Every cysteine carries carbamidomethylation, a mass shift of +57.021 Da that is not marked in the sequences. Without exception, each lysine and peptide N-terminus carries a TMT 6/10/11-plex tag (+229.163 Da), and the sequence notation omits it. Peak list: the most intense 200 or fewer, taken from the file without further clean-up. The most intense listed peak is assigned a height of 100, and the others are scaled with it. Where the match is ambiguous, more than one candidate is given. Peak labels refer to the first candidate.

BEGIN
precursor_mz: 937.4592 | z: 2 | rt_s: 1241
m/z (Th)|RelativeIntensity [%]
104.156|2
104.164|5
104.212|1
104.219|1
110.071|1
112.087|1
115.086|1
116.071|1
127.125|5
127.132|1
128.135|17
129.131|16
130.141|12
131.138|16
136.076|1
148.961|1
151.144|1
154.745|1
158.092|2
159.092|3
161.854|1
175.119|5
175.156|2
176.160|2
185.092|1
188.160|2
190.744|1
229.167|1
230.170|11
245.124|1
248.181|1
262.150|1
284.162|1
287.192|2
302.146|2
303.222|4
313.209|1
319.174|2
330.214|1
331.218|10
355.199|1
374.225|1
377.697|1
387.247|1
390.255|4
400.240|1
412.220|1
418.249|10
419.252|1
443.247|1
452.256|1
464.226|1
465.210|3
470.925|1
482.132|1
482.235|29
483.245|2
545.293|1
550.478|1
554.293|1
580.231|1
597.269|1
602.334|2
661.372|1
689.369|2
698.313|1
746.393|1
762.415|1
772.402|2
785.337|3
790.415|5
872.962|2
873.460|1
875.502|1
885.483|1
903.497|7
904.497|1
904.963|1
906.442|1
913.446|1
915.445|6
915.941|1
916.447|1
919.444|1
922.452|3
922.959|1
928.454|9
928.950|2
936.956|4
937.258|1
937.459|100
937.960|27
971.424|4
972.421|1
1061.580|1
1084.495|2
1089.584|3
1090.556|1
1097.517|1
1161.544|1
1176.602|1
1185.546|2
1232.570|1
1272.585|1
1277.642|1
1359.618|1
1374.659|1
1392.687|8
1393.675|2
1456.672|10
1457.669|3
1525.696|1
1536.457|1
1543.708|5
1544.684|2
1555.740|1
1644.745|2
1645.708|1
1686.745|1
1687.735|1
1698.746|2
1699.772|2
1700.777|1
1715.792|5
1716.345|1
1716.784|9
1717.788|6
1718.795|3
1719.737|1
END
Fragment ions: 175.119 [y1]; 262.150 [y2]; 319.174 [y3]; 482.235 [y4]; 597.269 [y5]; 698.313 [y6]; 785.337 [y7]; 971.424 [y8]; 1084.495 [y9]; 1185.546 [y10]; 1272.585 [y11]; 1359.618 [y12]; 1456.672 [y13]; 1543.708 [y14]; 331.218 [b1]; 418.249 [b2]; 602.334 [b4]; 689.369 [b5]; 790.415 [b6]; 903.497 [b7]; 1089.584 [b8]; 1176.602 [b9]; 1277.642 [b10]; 1392.687 [b11]; 1555.740 [b12]; 1699.772 [b14]; 158.092 [y1-17]; 245.124 [y2-17]; 302.146 [y3-17]; 464.226 [y4-18]; 465.210 [y4-17]; 580.231 [y5-17]; 1525.696 [y14-18]; 400.240 [b2-18]; 772.402 [b6-18]; 885.483 [b7-18]; 1374.659 [b11-18]; 303.222 [a1]; 390.255 [a2]; 661.372 [a5]; 762.415 [a6]; 875.502 [a7]; 1061.580 [a8]; 928.454 [p-18^2]; 937.459 [p^2]; 185.092 [internal-SP]; 112.087 [R-17 immonium]; 136.076 [Y immonium]; 159.092 [W immonium]; 230.170 [tag ion]; 127.125 [reporter]; 127.132 [reporter]; 128.135 [reporter]; 129.131 [reporter]; 130.141 [reporter]; 131.138 [reporter]; 419.252 [b2 iso1]; 904.497 [b7 iso1]; 928.950 [p-18^2 iso1]; 937.960 [p^2 iso1]; 972.421 [y8 iso1]; 1457.669 [y13 iso1]; 1700.777 [b14 iso1]
Proposed sequence: TSPSSTLWSTDYGSR [almost certain, 99%]
Chemical formula: C78[13C]4H125N20[15N]O29; Precursor error: -1.0 ppm; Intensity explained: 79%; Bond coverage: 14 of 14; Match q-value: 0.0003; Source protein: Nucleoporin 210 (NUP210, A0A8V1AEA5); Taxon: Gallus gallus; Neutral mass: 1872.904 Da

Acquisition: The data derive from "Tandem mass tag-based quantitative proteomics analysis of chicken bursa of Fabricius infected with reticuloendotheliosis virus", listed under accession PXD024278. Organism: Gallus gallus. Recorded for this sample: strain: specific-pathogen-free chicken; material: bursa of Fabricius; fraction: 5. The proteins underwent trypsin digestion. Instrument used: Q Exactive Plus. Fragmentation used: HCD.